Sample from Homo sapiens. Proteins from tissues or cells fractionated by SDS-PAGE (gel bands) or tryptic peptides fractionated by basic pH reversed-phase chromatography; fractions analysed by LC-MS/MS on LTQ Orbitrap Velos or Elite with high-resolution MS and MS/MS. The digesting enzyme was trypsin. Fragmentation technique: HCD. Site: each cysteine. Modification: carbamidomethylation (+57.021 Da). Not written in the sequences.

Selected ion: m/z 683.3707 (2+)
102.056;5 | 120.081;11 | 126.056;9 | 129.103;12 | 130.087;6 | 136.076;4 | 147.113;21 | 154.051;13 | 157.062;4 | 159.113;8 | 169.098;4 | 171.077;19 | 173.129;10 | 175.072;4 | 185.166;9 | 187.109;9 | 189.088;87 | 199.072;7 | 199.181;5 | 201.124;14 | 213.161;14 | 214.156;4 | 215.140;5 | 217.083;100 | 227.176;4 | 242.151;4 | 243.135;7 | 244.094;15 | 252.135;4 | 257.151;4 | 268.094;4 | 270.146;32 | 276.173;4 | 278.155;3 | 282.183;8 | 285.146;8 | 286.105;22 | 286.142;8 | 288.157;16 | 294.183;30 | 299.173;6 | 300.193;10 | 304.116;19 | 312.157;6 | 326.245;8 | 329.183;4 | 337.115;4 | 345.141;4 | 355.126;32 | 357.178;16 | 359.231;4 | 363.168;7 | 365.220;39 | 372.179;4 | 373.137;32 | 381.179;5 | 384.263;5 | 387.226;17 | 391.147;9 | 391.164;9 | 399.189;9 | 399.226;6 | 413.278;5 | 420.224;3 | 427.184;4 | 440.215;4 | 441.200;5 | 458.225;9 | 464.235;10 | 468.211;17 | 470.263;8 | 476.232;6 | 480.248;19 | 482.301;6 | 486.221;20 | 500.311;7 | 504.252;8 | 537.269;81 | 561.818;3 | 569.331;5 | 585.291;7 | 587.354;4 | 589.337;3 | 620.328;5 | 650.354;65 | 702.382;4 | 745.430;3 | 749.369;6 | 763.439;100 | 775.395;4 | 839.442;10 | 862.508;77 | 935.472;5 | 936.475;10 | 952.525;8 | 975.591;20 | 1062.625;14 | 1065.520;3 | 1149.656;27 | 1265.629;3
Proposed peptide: SQ(deam)SSLVLIGDAFK
Estimated confidence: confident, 99%
Calculated mass: 1364.7187 Da
Backbone bonds with an ion: 11 of 12
Protein match: Myomesin-2 (MYOM2, P54296)
Organism: Homo sapiens
Neutral mass: 1364.727 Da
Residues the ladder does not order: S1-Q2
Peak identities: y1 at 147.113, y2 at 294.183, y3 at 365.220, y4 at 480.248, y5 at 537.269, y6 at 650.354, y7 at 763.439, y8 at 862.508, y9 at 975.591, y10 at 1062.625, y11 at 1149.656, b2 at 217.083, b3 at 304.116, b4 at 391.147, y1-H2O at 129.103, y1-NH3 at 130.087, y2-H2O at 276.173, y7-H2O at 745.430, b2-H2O at 199.072, b3-H2O at 286.105, b4-H2O at 373.137, b5-H2O at 486.221, b6-H2O at 585.291, a2 at 189.088, SS-H2O internal at 157.062, SL-CO internal at 173.129, SS internal at 175.072, LV-CO internal at 185.166, LI-CO internal at 199.181, SL internal at 201.124, LV internal at 213.161, LI internal at 227.176, GDA internal at 244.094, SSL-H2O internal at 270.146, IGD internal at 286.142, SSL internal at 288.157, LVL internal at 326.245, IGDA internal at 357.178, SSLV internal at 387.226, GDAF internal at 391.164, LIGD internal at 399.226, SLVL internal at 413.278, immonium F at 120.081
Apparently also in the isolation window: VSLESVEGVWMK (2+), giving b2 at 187.109, y2 at 278.155, b3 at 300.193, y3 at 464.235, y5 at 620.328, y6 at 749.369, y8 at 935.472